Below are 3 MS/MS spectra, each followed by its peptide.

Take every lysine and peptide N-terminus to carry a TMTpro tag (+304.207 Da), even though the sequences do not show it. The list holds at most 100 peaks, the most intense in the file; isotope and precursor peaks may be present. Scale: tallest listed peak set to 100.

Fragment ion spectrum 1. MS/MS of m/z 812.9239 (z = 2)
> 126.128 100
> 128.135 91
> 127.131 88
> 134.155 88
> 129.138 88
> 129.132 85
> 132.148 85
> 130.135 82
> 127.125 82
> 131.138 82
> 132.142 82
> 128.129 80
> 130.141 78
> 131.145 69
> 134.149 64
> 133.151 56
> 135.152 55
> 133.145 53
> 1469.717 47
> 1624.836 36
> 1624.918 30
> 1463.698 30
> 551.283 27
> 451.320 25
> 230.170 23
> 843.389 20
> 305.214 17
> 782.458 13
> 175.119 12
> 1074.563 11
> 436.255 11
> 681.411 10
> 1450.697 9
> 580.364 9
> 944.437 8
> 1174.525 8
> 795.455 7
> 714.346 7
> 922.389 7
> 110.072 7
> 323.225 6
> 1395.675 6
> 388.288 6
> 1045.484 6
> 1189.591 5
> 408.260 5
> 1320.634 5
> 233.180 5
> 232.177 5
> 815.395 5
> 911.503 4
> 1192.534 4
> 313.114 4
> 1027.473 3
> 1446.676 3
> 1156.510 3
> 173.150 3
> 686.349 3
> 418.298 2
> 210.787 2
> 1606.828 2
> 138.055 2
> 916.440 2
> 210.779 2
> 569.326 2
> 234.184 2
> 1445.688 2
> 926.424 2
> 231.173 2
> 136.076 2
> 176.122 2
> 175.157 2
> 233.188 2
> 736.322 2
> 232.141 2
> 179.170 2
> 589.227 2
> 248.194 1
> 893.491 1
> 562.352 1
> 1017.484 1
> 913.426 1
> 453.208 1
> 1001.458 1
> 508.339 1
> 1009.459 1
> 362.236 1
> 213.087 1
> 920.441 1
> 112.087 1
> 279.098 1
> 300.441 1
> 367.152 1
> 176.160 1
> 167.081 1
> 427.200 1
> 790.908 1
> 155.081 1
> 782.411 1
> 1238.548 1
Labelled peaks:
- tag reporter, 126.13
- tag reporter, 127.13
- tag reporter, 127.13
- tag reporter, 128.13
- tag reporter, 128.14
- tag reporter, 129.13
- tag reporter, 129.14
- tag reporter, 130.14
- tag reporter, 130.14
- tag reporter, 131.14
- tag reporter, 131.15
- tag reporter, 132.14
- tag reporter, 132.15
- tag reporter, 133.15
- tag reporter, 133.15
- tag reporter, 134.15
- tag reporter, 134.16
- tag reporter, 135.15
- imm(Y), 136.08
- cleaved tag, 305.21
- a1, 408.26
- b1, 436.26
- y1, 451.32
- b2, 551.28
- y2-18, 562.35
- y2, 580.36
- y3, 681.41
- a3, 686.35
- b3, 714.35
- y4, 782.46
- a4, 815.40
- b4, 843.39
- y5-18, 893.49
- y5, 911.50
- a5, 916.44
- b5-18, 926.42
- b5, 944.44
- a6, 1017.48
- b6-18, 1027.47
- b6, 1045.48
- y6, 1074.56
- b7-18, 1156.51
- b7, 1174.53
- y7, 1189.59
- prec, 1624.84
What it could be:
1. MDYETTEK 0.99
Formula: C58[13C]14H115N11[15N]4O24S
Monoisotopic mass: 1623.8311 Da
Explained intensity: 86%
Precursor neutral mass: 1623.833 Da

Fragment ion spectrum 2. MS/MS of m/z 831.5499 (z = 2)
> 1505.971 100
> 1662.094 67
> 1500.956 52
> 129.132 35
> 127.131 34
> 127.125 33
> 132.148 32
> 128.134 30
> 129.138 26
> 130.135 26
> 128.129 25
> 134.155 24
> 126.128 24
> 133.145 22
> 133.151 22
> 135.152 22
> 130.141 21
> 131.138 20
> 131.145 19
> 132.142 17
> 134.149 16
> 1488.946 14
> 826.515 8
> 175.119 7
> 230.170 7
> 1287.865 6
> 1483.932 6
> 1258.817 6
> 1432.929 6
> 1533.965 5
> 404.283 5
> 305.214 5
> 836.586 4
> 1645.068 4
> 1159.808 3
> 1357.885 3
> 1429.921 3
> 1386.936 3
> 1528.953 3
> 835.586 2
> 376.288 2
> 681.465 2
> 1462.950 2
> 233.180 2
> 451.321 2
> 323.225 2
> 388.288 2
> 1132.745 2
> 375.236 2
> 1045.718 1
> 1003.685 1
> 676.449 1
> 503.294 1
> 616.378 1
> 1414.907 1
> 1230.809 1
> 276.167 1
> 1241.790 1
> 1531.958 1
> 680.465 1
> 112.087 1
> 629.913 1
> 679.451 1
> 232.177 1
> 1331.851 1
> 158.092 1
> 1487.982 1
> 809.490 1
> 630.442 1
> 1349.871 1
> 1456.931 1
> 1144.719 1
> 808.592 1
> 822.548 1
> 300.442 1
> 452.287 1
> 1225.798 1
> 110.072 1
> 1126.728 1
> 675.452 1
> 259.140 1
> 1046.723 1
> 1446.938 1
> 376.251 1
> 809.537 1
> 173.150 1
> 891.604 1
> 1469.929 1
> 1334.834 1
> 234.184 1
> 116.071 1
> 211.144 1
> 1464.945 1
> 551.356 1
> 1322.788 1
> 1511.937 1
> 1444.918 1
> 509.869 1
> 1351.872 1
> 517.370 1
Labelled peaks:
- imm(R-17), 112.09
- tag reporter, 126.13
- tag reporter, 127.13
- tag reporter, 127.13
- tag reporter, 128.13
- tag reporter, 128.13
- tag reporter, 129.13
- tag reporter, 129.14
- tag reporter, 130.14
- tag reporter, 130.14
- tag reporter, 131.14
- tag reporter, 131.15
- tag reporter, 132.14
- tag reporter, 132.15
- tag reporter, 133.15
- tag reporter, 133.15
- tag reporter, 134.15
- tag reporter, 134.16
- tag reporter, 135.15
- y1-17, 158.09
- y1, 175.12
- y2-17, 259.14
- y2, 276.17
- cleaved tag, 305.21
- y3, 375.24
- a1, 376.29
- b1, 404.28
- y4, 503.29
- y5, 616.38
- y8^2, 629.91
- a2, 808.59
- y7-17, 809.49
- prec-18^2, 822.55
- y7, 826.52
- b2, 836.59
- b5, 1159.81
- y8-17, 1241.79
- y8, 1258.82
- b6, 1287.87
- b7, 1386.94
- b8, 1487.98
- prec, 1662.09
What it could be:
1. VKPLLQVTR 0.90
Formula: C64[13C]14H138N16[15N]4O18
Monoisotopic mass: 1661.0849 Da
Explained intensity: 70%
Precursor neutral mass: 1661.085 Da

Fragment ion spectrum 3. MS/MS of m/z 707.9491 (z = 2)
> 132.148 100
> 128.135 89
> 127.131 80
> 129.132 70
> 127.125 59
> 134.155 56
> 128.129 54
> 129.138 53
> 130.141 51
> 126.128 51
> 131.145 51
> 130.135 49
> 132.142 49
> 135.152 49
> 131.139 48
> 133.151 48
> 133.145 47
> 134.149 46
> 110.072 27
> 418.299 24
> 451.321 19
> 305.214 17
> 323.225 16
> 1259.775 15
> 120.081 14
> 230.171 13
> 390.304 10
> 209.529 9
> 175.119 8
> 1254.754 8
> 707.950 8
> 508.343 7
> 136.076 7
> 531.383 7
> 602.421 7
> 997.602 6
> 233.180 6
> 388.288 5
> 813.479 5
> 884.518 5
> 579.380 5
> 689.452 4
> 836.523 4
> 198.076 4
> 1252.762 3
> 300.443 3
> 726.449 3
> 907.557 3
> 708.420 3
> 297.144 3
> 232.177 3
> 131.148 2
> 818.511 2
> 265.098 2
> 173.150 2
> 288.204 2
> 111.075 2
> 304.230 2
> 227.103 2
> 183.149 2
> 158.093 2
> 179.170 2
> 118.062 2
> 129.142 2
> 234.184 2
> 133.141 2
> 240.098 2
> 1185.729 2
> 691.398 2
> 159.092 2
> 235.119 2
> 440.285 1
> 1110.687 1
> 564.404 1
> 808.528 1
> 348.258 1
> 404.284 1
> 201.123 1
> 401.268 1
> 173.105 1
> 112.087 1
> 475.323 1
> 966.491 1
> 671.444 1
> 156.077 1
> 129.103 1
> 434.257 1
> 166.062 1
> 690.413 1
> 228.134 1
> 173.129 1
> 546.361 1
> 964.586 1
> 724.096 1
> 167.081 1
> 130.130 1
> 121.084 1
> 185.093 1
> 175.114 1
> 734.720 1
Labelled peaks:
- imm(F), 120.08
- imm(F) iso1, 121.08
- tag reporter, 126.13
- tag reporter, 127.13
- tag reporter, 127.13
- tag reporter, 128.13
- tag reporter, 128.14
- tag reporter, 129.13
- tag reporter, 129.14
- tag reporter, 129.14
- tag reporter, 130.13
- tag reporter, 130.14
- tag reporter, 130.14
- tag reporter, 131.14
- tag reporter, 131.15
- tag reporter, 131.15
- tag reporter, 132.14
- tag reporter, 132.15
- tag reporter, 133.14
- tag reporter, 133.15
- tag reporter, 133.15
- tag reporter, 134.15
- tag reporter, 134.16
- tag reporter, 135.15
- cleaved tag, 305.21
- a1, 390.30
- b1, 418.30
- y1, 451.32
- b2, 531.38
- y2, 579.38
- b4-18, 671.44
- b4, 689.45
- prec^2, 707.95
- y3, 726.45
- a5, 808.53
- b5-18, 818.51
- b5, 836.52
- y5, 884.52
- b6, 964.59
- y6, 997.60
What it could be:
1. ILGTFQK 0.85
Formula: C54[13C]14H113N11[15N]4O16
Monoisotopic mass: 1413.8841 Da
Explained intensity: 85%
Precursor neutral mass: 1413.884 Da

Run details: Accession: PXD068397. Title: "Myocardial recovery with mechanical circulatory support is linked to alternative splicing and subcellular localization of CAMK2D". The analysed material came from Homo sapiens. Digestion protease: trypsin. The data come from Q Exactive HF-X. Multiply charged fragments may be listed at their singly charged m/z, since the data were charge-deconvoluted.